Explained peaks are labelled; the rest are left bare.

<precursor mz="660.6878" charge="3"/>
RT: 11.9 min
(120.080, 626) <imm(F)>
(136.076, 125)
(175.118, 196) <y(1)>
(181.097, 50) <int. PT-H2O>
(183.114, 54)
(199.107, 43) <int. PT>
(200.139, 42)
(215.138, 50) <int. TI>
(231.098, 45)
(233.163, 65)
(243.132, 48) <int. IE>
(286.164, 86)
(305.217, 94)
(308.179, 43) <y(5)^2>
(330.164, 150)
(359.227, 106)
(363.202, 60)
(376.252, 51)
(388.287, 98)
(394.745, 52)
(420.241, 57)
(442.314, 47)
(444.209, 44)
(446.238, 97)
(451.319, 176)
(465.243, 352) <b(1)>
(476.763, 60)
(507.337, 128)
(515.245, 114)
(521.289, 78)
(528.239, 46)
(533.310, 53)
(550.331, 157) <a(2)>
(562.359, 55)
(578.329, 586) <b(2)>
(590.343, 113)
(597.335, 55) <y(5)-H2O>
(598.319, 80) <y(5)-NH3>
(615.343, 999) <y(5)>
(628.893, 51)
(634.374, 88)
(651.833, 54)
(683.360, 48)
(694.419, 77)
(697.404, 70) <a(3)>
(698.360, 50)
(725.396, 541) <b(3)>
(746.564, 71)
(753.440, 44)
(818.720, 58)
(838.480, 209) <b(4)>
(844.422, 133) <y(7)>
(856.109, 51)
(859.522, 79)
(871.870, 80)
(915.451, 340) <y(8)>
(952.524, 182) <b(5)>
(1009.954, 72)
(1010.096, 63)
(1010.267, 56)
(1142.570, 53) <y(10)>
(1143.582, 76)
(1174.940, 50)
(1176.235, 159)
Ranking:
1. [+304.2071]-C[+57.0215]LFLNLANDPTIER 99%
Mods: a TMTpro tag on the N-terminus and carbamidomethylation on C1
Elemental formula: C81[13C]7H143N21[15N]2O26S
Monoisotopic mass: 1979.0471 Da
Error: -2.8 ppm
Backbone bonds with an ion: 9 of 13
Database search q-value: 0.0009
Neutral mass: 1979.042 Da
Order not shown by the fragments: N8-D9, P10-E13

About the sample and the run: The sample was obtained from Homo sapiens. Proteolysis: trypsin. Setup: Orbitrap Astral, HCD.